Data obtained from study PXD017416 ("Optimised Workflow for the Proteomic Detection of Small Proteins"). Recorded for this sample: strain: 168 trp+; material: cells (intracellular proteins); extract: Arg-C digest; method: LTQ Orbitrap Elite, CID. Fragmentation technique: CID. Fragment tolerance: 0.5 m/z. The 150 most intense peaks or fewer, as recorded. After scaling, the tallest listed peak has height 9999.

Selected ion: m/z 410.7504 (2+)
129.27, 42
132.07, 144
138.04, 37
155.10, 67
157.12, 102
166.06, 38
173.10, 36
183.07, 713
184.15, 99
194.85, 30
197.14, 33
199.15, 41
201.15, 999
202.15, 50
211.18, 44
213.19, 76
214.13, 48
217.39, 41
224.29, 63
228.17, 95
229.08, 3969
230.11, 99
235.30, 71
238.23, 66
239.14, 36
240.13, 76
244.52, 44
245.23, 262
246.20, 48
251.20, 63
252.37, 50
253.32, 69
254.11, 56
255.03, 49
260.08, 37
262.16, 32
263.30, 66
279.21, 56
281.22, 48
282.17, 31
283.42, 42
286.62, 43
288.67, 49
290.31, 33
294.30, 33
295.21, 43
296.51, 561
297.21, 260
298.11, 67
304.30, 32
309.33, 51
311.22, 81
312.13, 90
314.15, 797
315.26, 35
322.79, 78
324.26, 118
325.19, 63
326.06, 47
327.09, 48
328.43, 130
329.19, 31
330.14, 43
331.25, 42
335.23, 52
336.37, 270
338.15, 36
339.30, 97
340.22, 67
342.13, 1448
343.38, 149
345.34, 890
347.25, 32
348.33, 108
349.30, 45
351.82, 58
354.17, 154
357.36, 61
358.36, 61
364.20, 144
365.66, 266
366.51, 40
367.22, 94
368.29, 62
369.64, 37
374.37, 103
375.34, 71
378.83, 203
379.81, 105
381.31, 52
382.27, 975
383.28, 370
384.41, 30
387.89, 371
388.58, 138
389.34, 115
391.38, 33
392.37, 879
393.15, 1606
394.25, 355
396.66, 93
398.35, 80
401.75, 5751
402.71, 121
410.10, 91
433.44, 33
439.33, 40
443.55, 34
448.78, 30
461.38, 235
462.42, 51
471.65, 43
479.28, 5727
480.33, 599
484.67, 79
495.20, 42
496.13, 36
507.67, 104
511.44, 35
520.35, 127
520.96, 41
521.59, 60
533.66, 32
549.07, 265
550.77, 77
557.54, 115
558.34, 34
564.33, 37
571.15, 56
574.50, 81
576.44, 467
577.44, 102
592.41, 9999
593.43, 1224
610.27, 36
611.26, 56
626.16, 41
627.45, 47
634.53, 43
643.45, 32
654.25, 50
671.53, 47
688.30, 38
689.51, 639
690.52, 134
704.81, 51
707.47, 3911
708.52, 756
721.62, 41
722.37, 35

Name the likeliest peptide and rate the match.
IDLPHLL
Probability correct: 99%

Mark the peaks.
592.41: y_5+ | 401.75: p-H2O++ | 479.28: y_4+ | 229.08: b_2+ | 707.47: y_6+ | 342.13: b_3+ | 593.43: y_5+ 13C | 201.15: a_2+ | 382.27: y_3+ | 345.34: b_6++ or y_6-H2O++ | 314.15: a_3+ | 708.52: y_6+ 13C | 480.33: y_4+ 13C | 576.44: b_5+ | 245.23: y_2+ | 461.38: y_4-H2O+ | 577.44: b_5+ 13C | 462.42: y_4-H2O+ 13C

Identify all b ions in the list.
b2, b3 and b5.

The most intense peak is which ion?
Assignment for m/z 592.41: y_5+, i.e. the last 5 residues (LPHLL), charge 1+.